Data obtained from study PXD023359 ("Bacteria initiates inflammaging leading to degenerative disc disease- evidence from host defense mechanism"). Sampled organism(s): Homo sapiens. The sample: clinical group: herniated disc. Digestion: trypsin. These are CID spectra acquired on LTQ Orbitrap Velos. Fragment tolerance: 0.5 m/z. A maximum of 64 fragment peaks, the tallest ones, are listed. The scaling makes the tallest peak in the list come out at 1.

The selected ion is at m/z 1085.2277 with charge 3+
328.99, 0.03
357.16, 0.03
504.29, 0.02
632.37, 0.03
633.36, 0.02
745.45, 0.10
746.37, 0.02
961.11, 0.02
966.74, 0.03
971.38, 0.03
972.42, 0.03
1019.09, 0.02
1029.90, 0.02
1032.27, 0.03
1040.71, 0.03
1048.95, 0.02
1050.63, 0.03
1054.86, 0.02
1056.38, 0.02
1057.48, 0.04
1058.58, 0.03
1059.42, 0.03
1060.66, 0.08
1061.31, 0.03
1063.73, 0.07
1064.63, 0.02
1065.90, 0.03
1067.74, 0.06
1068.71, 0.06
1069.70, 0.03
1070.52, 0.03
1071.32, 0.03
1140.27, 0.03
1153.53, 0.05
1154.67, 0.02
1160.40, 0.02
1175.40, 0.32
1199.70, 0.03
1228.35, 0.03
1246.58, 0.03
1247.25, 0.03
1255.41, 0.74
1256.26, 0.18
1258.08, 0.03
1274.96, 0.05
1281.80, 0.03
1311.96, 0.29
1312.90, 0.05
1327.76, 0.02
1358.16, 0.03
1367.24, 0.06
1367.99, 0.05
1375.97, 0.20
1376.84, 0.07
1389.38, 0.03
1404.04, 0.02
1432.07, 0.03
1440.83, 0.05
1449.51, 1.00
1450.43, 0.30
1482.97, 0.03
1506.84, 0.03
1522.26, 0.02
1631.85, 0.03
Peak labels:
y25^2 1449.51
y22^2 1255.41
y21^2 1175.40
y23^2 1311.96
y24^2 1375.97
b5 745.45
y10 1153.53
b2 357.16
y18^2 1040.71
y11 1281.80
b4 632.37
b3 504.29
y10 M+1 1154.67
b5 M+1 746.37
Top candidate: [Carbamidomethyl]-WIFQIC[Carbamidomethyl]PATETIVENLKPNTVYEFGVK
ID confidence: very low